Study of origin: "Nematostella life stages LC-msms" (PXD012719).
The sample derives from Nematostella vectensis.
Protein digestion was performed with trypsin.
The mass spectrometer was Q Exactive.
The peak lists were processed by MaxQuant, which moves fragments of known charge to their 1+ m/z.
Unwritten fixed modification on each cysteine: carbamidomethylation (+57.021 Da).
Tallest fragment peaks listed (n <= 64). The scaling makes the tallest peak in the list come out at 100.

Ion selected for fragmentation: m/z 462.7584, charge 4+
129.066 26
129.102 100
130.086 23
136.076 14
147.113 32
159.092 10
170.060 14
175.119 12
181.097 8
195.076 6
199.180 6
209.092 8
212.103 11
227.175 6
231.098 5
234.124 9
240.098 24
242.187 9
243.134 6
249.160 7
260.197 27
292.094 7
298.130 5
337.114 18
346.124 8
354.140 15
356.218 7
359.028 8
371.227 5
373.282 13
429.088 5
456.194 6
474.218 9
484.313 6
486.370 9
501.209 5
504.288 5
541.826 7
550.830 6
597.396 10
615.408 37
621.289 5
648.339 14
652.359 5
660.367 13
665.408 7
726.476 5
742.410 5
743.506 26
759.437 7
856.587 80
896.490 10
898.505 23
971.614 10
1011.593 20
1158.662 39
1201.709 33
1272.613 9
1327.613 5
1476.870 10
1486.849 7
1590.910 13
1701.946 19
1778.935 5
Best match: EQNFKTEDLKEIILK (confidence 0.99)
Formula: C83H138N20O27 | Monoisotopic mass: 1847.0040 Da | Cleavages seen: 13 of 14 | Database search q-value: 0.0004
What each peak is: 147.113 y1+, 260.197 y2+, 373.282 y3+, 486.370 y4+, 615.408 y5+, 743.506 y6+, 856.587 y7+, 971.614 y8+, 550.830 y9++, 1201.709 y10+, 665.408 y11++, 1476.870 y12+, 1590.910 y13+, 129.102 y1-H2O+, 130.086 y1-NH3+, 242.187 y2-H2O+, 597.396 y5-H2O+, 726.476 y6-NH3+, 541.826 y9-H2O++, 1701.946 y14-NH3+, 240.098 b2-H2O+, 354.140 b3-H2O+, 501.209 b4-H2O+, 199.180 int. II-CO, 227.175 int. II, 231.098 int. TE, 243.134 int. EI, 346.124 int. TED, 356.218 int. EII, 371.227 int. LKE, 474.218 int. KTED, 484.313 int. LKEI